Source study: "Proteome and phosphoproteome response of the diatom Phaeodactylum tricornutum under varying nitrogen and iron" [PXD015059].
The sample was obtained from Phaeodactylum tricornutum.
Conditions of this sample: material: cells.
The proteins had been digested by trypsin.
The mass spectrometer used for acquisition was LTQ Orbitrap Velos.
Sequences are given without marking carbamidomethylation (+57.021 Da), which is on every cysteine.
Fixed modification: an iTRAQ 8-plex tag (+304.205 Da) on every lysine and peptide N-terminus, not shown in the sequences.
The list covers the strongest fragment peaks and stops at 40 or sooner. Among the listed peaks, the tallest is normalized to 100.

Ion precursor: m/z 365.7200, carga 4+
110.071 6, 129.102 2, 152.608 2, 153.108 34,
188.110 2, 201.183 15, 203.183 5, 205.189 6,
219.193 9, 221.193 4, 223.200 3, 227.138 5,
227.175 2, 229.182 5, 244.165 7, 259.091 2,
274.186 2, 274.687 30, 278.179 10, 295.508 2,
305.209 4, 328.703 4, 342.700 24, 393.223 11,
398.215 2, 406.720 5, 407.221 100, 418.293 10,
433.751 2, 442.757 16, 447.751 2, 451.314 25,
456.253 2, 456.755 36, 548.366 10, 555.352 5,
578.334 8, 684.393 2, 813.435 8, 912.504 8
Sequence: LHEEVPK (confidence 90%)
Chemical formula: C52[13C]14H110N16[15N]2O18
Share of listed intensity explained: 65%
Bonds covered: 6 of 6
Protein match: 40S ribosomal protein S25 (PTTT1_LOCUS7394, A0A8J9X164)
Protein positions: 50-56
Species: Phaeodactylum tricornutum
Precursor neutral mass: 1458.851 Da
Annotation:
- 451.314: y(1)
- 548.366: y(2)
- 274.687: y(2)^2+
- 418.293: b(1)
- 555.352: b(2)
- 278.179: b(2)^2+
- 684.393: b(3)
- 342.700: b(3)^2+
- 813.435: b(4)
- 407.221: b(4)^2+
- 912.504: b(5)
- 456.755: b(5)^2+
- 398.215: b(4)-H2O^2+
- 447.751: b(5)-H2O^2+
- 259.091: EE internal
- 110.071: Imm-H
- 305.209: cleaved tag